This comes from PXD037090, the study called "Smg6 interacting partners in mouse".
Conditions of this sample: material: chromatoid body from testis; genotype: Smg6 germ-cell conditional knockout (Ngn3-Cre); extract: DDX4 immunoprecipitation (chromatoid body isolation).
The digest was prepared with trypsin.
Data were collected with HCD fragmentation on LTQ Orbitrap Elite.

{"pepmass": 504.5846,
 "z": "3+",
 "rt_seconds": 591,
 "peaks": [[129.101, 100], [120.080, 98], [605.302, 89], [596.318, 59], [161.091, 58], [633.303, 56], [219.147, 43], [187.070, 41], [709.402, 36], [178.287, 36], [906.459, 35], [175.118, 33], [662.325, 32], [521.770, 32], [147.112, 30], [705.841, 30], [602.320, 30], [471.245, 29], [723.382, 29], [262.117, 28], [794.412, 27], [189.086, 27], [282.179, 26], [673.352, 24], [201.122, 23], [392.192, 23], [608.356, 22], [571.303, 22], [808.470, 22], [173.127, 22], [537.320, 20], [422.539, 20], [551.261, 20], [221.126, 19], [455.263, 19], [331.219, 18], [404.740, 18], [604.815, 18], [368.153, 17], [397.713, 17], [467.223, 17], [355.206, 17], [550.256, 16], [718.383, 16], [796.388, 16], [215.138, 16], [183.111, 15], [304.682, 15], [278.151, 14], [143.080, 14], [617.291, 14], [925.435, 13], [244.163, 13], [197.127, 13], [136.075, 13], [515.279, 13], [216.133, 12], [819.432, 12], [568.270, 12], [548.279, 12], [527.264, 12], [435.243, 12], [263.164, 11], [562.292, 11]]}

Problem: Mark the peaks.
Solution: 147.11 (y1), 278.15 (y2), 392.19 (y3), 548.28 (y5), 605.30 (y6), 718.38 (y7), 819.43 (y8), 906.46 (y9), 604.82 (y12++), 662.33 (y13++), 705.84 (y14++), 189.09 (b2), 129.10 (y1-H2O), 161.09 (a2)

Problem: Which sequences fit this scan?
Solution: TSDSSKSTLGGVNMK
Assignment confidence: 0.99
Runners-up: none

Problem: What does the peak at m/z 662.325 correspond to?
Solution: The peak at m/z 662.325 comes from y13++, that is, the last 13 residues (DSSKSTLGGVNMK), charge 2+.

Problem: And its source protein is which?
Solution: Testicular spindle-associated protein SHCBP1L (Shcbp1l, Q3TTP0), residues 542 to 556.